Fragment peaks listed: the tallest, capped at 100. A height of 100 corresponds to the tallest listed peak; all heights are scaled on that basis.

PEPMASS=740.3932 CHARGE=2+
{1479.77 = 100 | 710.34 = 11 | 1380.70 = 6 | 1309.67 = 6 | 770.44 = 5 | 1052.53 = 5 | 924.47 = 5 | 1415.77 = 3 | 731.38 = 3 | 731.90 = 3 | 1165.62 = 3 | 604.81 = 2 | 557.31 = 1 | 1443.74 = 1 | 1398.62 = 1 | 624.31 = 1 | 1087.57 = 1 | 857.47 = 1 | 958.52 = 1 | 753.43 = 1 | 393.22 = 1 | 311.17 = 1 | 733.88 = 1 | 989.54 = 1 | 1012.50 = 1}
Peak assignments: y3 +VM[Oxidation]K 393.22 | y6 +STE 710.34 | y7 +K[hydroxyisobutyryl] 924.47 | y8 +Q 1052.53 | y9 +L 1165.62 | y11 +GS 1309.67 | y12 +A 1380.70 | b7 770.44 | b8 +S 857.47 | b9 +T 958.52 | b10 +E 1087.57 | p-H2O^2+ 731.38 | p 1479.77
Possible peptides:
  VAGSLQK[hydroxyisobutyryl]STEVM[Oxidation]K (0.90)
Mods: hydroxyisobutyrylation on K7 and oxidation on M12; Elemental formula: C62H110N16O23S; Calculated monoisotopic mass: 1478.7650 Da; Intensity explained: 89%; Bonds covered: 9 of 12; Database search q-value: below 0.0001; From protein: Charged multivesicular body protein 3 (Chmp3, Q9CQ10); Location: 100-112; Organism: Mus musculus; Measured neutral mass: 1478.772 Da

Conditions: The sample analysed here came from Mus musculus. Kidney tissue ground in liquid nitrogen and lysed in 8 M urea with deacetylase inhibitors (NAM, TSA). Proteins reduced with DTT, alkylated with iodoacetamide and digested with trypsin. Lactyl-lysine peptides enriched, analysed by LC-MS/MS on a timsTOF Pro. Conditions of this sample: material: kidney. Protease for the digest: trypsin. Data were collected on timsTOF Pro. The peak lists were processed by MaxQuant, which moves fragments of known charge to their 1+ m/z.